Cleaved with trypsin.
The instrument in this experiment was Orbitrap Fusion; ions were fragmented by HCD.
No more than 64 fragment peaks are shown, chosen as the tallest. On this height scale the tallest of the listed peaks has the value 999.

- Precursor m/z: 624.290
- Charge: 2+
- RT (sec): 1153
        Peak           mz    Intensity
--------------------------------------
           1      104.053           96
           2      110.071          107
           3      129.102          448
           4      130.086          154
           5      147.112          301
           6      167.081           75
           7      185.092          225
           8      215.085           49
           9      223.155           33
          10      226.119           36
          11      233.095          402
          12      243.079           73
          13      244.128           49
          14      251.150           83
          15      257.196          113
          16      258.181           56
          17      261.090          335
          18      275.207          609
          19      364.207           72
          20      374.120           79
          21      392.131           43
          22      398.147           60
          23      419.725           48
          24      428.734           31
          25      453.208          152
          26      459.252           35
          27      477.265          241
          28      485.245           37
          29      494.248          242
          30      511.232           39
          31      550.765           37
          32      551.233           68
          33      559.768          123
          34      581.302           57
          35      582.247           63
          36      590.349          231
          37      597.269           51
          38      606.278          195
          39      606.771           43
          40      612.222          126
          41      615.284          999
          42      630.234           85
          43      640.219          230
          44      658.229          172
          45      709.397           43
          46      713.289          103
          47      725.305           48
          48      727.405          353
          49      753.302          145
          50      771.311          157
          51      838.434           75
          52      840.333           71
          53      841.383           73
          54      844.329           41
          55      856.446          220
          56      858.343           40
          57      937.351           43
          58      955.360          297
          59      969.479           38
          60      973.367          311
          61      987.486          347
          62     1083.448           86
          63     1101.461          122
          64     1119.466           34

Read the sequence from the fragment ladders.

The precursor, m/z 624.290 with charge state 2+, has neutral mass 1246.565 Da.

y series from the C-terminal end, starting value H2O + H+ (19.018):
y1 147.112: +128.094 = K
y2 275.207: +128.095 = K
y4 477.265: +202.058 = a gap (could be A + M, or C + V, or D + S, in either order)
y5 590.349: +113.084 = L/I
y6 727.405: +137.056 = H
y7 856.446: +129.041 = E
y8 987.486: +131.040 = M
What remains between the final y ion and the whole peptide (MH+)? 260.09 = a gap (could be E + M, in either order)

Start at 1.007 (a proton) and follow the b series from the N-terminus:
b2 261.090: +260.083 = a gap (could be E + M, in either order)
b3 392.131: +131.041 = M
b5 658.229: +266.098 = a gap (could be E + H, in either order)
b6 771.311: +113.082 = L/I
b7 858.343: +87.032 = S
b8 973.367: +115.024 = D
b9 1101.461: +128.094 = K
Mass difference, last b ion to MH+ minus H2O: 128.10 = K

Partial sequence: <gap 260.083>MEHLSDKK. Mass does not tell L from I, so L stands for either.

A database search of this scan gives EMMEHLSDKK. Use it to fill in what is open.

Gap 260.083 -> EM (260.083)
The peptide's calculated mass is 1246.569 Da.

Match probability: 99%
Assignments: Imm-M (104.05) | Imm-H (110.07) | y1-H2O (129.10) | y1-NH3 (130.09) | y1 (147.11) | int(HL-CO) (223.16) | a2 (233.10) | b2-H2O (243.08) | int(DK) (244.13) | int(HL) (251.15) | y2-H2O (257.20) | y2-NH3 (258.18) | b2 (261.09) | y2 (275.21) | y6^2 (364.21) | b3-H2O (374.12) | b3 (392.13) | int(MEH) (398.15) | y7-H2O^2 (419.73) | y7^2 (428.73) | int(HLSD) (453.21) | y4-H2O (459.25) | y4 (477.27) | y8-H2O^2 (485.25) | y8^2 (494.25) | int(MEHL) (511.23) | y9-H2O^2 (550.77) | b9^2 (551.23) | y9^2 (559.77) | y5 (590.35) | precursor-H2O^2 (615.28) | a5 (630.23) | b5-H2O (640.22) | b5 (658.23) | y6-H2O (709.40) | y6 (727.41) | b6-H2O (753.30) | b6 (771.31) | y7-H2O (838.43) | b7-H2O (840.33) | y7 (856.45) | b7 (858.34) | b8-H2O (955.36) | y8-H2O (969.48) | b8 (973.37) | y8 (987.49) | b9-H2O (1083.45) | b9 (1101.46)